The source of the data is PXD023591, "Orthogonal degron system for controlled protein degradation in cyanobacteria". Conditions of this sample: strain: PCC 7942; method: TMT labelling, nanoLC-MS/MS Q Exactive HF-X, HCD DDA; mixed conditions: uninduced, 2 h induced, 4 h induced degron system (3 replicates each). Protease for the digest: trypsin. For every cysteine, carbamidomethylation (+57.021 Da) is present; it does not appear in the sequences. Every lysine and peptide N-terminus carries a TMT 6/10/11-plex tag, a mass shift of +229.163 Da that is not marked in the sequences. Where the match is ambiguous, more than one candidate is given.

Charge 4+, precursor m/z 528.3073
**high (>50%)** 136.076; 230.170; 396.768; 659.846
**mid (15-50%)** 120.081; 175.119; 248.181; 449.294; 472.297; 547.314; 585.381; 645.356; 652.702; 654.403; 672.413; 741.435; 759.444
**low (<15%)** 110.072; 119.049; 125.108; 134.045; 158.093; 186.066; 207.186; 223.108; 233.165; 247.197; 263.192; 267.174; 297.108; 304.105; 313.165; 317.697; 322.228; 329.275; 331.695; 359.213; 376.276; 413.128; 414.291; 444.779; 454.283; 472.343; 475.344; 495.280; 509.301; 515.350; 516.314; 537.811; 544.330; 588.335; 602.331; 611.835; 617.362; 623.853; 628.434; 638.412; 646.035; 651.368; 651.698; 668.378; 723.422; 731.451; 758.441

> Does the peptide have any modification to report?
No, none to report.

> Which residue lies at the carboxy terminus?
R = arginine.

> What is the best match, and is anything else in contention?
FREILEGEDFLKR
ID confidence: 99%

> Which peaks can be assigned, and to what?
175.119 (y1) | 396.768 (y4²⁺) | 454.283 (y5²⁺) | 547.314 (y7²⁺) | 611.835 (y8²⁺) | 668.378 (y9²⁺) | 267.174 (b2²⁺) | 331.695 (b3²⁺) | 444.779 (b5²⁺) | 509.301 (b6²⁺) | 537.811 (b7²⁺) | 602.331 (b8²⁺) | 659.846 (b9²⁺) | 646.035 (b12³⁺) | 158.093 (y1-NH3) | 515.350 (y2-NH3) | 628.434 (y3-NH3) | 516.314 (b2-NH3) | 645.356 (b3-NH3) | 758.441 (b4-NH3) | 120.081 (immonium F) | 230.170 (tag ion)

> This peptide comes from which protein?
Carbamoyl phosphate synthase large chain (carB, Q31QC6), residues 465 to 477.

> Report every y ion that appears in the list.
y1, y4, y5, y7, y8 and y9.